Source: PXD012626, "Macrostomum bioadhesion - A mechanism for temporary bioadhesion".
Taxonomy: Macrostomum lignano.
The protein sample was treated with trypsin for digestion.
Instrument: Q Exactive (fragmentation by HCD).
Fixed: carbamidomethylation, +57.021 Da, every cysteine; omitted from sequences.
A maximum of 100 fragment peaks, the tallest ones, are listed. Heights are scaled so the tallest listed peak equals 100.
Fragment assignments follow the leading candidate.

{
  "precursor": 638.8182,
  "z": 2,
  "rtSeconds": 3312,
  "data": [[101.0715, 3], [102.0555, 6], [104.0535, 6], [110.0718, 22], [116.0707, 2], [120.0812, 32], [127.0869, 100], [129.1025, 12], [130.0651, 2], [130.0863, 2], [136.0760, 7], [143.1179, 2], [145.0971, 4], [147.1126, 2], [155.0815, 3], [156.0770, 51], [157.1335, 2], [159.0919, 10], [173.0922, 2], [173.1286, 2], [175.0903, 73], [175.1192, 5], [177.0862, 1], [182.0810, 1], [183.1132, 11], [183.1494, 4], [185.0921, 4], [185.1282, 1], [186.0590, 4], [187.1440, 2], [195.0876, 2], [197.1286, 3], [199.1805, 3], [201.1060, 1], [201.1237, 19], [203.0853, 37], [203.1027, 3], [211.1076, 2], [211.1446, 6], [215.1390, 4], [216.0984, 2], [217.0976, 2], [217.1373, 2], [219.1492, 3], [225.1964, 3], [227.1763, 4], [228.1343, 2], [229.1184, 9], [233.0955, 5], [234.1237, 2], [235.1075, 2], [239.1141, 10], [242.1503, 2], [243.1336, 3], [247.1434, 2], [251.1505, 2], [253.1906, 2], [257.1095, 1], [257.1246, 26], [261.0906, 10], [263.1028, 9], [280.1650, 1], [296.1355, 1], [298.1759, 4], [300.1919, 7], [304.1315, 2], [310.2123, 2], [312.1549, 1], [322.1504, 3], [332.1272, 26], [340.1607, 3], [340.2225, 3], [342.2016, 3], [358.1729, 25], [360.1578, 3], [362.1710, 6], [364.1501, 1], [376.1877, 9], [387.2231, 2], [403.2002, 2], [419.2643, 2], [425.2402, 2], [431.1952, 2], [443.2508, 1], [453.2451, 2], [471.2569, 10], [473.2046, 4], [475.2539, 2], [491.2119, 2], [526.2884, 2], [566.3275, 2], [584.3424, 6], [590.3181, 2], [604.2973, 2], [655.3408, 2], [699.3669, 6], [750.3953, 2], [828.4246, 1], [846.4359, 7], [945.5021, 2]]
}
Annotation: Imm-E 102.0555, Imm-M 104.0535, Imm-H 110.0718, Imm-F 120.0812, y1 156.0770, a2 175.0903, int(TT-H2O) 185.0921, int(LT-CO) 187.1440, int(LT-H2O) 197.1286, int(LL-CO) 199.1805, int(EV-CO) 201.1237, b2 203.0853, int(TT) 203.1027, int(EV-H2O) 211.1076, int(LT) 215.1390, int(VF-CO) 219.1492, int(LL) 227.1763, int(EV) 229.1184, int(ME-CO) 233.0955, int(FD-CO) 235.1075, y2-H2O 239.1141, int(VF) 247.1434, y2 257.1246, int(ME) 261.0906, int(FD) 263.1028, a3 304.1315, b3 332.1272, y3-H2O 340.1607, int(DLL) 342.2016, y3 358.1729, int(MEV) 360.1578, int(VFD) 362.1710, int(EVF) 376.1877, a4 403.2002, b4 431.1952, int(DLLT) 443.2508, y4-H2O 453.2451, y4 471.2569, int(VFDL) 475.2539, int(EVFD) 491.2119, y5-H2O 566.3275, y5 584.3424, y6 699.3669, y7-H2O 828.4246, y7 846.4359, y8 945.5021
Best candidate: AMEVFDLLTTH
Confidence: firm, 99%
Theoretical neutral mass: 1275.6169 Da; Matched intensity: 65%; Bond coverage: 9 of 10; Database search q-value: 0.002; Measured neutral mass: 1275.622 Da; Cleavage: one end was not made by the enzyme; Order taken from the database: A1-M2